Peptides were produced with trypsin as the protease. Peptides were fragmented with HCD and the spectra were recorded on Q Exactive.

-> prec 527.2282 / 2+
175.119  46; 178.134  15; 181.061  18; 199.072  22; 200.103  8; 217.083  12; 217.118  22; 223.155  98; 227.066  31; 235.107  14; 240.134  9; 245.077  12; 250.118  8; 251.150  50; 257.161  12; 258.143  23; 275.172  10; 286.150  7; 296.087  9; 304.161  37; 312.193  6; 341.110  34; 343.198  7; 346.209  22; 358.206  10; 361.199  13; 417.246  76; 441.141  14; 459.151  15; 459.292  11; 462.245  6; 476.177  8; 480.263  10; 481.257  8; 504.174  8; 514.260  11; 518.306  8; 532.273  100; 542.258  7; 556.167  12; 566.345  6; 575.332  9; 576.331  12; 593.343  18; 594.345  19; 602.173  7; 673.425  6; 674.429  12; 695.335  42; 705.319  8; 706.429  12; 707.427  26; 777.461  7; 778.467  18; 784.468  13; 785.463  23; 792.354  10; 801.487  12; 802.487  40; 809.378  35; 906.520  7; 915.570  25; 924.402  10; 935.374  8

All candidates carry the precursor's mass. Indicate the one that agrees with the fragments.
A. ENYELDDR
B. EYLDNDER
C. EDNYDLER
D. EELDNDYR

C, that is, EDNYDLER.

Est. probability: 99%
Peak identities: 532.273 -> y4, 417.246 -> y3, 175.119 -> y1, 695.335 -> y5, 304.161 -> y2, 809.378 -> y6, 341.110 -> b3-H2O, 227.066 -> b2-H2O, 217.083 -> a2, 245.077 -> b2, 514.260 -> y4-H2O, 924.402 -> y7, 792.354 -> y6-NH3, 504.174 -> b4-H2O, 286.150 -> y2-H2O